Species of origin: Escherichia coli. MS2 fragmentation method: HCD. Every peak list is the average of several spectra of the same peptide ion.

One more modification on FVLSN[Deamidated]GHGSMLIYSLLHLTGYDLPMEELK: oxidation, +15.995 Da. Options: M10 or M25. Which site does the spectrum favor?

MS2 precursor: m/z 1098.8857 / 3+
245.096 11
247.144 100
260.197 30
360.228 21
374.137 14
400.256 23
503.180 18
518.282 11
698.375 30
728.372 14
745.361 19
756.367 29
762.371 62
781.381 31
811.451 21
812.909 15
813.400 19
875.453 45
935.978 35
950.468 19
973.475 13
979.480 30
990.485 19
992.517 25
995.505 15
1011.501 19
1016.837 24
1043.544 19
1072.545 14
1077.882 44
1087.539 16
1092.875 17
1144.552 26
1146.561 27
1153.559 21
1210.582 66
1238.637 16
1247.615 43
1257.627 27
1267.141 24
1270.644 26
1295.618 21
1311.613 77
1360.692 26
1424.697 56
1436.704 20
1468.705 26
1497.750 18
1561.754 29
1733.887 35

site: M25 | peptide: FVLSN[Deamidated]GHGSMLIYSLLHLTGYDLPM[Oxidation]EELK. b17 2+ at 935.978, y11 at 1311.613 and b16 at 1733.887 can be explained by M25 but not by M10.

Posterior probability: 0.99
Ions assigned: 245.096 = PM[Oxidation] internal, 247.144 = b2, 260.197 = y2, 360.228 = b3, 374.137 = PM[Oxidation]E internal, 503.180 = PM[Oxidation]EE internal, 518.282 = y4, 698.375 = y6-CH4SO, 728.372 = a7, 756.367 = b7, 762.371 = y6, 781.381 = y13 2+, 811.451 = y7-CH4SO, 875.453 = y7, 935.978 = b17 2+, 990.485 = y8, 992.517 = b18 2+, 1016.837 = y27 3+, 1092.875 = prec-H2O 3+, 1144.552 = b11, 1146.561 = y10-CH4SO, 1247.615 = y11-CH4SO, 1257.627 = b12, 1267.141 = b23 2+, 1311.613 = y11, 1360.692 = y12-CH4SO, 1424.697 = y12, 1497.750 = y13-CH4SO, 1561.754 = y13, 1733.887 = b16